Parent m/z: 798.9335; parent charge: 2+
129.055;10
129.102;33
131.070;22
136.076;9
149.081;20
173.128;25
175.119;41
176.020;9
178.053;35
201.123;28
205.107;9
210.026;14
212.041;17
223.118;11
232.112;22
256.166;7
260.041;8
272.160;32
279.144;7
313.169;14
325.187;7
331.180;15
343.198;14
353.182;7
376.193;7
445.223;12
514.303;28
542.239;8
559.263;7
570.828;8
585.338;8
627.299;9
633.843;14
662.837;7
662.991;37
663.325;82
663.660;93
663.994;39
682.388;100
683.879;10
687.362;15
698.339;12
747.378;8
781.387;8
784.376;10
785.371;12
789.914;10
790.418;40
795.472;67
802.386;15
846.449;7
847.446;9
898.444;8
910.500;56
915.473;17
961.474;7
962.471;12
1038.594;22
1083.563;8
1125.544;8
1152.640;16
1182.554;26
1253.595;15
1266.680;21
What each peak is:
| m/z | ion |
|---|---|
| 175.119 | y(1) +R |
| 514.303 | y(4) +PIE |
| 585.338 | y(5) +A |
| 682.388 | y(6) +P |
| 795.472 | y(7) +L |
| 910.500 | y(8) +D |
| 1038.594 | y(9) +K |
| 1152.640 | y(10) +N |
| 1266.680 | y(11) +N |
| 633.843 | y(11)^2 |
| 232.112 | b(2) +CK |
| 331.180 | b(3) +V |
| 445.223 | b(4) +N |
| 559.263 | b(5) +N |
| 687.362 | b(6) +K |
| 802.386 | b(7) +D |
| 915.473 | b(8) +L |
| 1083.563 | b(10) +PA |
| 313.169 | b(3)-H2O |
| 542.239 | b(5)-NH3 |
| 784.376 | b(7)-H2O |
| 898.444 | b(8)-NH3 |
| 790.418 | p-NH3^2 |
Best match: CKVNNKDLPAPIER [99%]
PTMs: none; Molecular formula: C68H117N21O21S; Precursor error: +4.4 ppm; Explained intensity: 43%; Bond coverage: 10 of 13; Measured neutral mass: 1595.852 Da; Order taken from the database: C1-K2, P11-E13

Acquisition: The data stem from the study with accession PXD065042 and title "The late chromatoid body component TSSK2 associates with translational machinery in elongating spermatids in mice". Source species: Mus musculus. The sample: strain: C57BL/6; material: testis lysate; treatment: anti-TSSK2 immunoprecipitation; extract: co-immunoprecipitation on Protein G beads. The protease used was trypsin. MS2 spectra: HCD, acquired on Q Exactive HF.